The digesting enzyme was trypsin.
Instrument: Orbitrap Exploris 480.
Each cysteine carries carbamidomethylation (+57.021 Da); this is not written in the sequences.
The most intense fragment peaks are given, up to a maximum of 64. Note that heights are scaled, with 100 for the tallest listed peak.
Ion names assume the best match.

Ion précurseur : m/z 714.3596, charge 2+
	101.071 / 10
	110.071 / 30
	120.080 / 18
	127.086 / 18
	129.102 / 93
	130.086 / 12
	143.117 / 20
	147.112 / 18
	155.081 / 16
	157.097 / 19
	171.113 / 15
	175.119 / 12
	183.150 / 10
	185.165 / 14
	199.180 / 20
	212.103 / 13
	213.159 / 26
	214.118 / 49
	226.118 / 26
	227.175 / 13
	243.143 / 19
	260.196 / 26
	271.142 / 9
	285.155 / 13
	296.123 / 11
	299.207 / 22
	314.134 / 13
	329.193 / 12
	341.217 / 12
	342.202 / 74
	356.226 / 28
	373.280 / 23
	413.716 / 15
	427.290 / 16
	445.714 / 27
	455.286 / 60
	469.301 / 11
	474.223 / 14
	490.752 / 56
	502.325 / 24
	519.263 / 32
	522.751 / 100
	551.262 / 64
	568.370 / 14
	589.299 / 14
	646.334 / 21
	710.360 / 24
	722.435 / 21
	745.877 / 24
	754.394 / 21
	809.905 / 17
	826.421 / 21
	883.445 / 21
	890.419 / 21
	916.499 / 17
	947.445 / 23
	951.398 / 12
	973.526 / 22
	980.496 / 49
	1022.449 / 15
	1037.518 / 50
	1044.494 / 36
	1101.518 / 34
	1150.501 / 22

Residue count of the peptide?
15 amino acid residues.

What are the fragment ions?
129.102  a2
157.097  b2
175.119  y1
212.103  internal GPG
214.118  b3
329.193  y3
413.716  y8-CH4SO++
445.714  y8++
474.223  y9++
490.752  y10-CH4SO++
519.263  y11-CH4SO++
522.751  y10++
551.262  y11++
646.334  y6
826.421  y8-CH4SO
883.445  y9-CH4SO
890.419  y8
947.445  y9
980.496  y10-CH4SO
1037.518  y11-CH4SO
1044.494  y10
1101.518  y11

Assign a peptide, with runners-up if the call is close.
GVGLGPGPM[+15.9949]GLM[+15.9949]GPR (firm, 99%)

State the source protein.
Collagen alpha-2(I) chain (COL1A2, P08123), residues 85 to 99.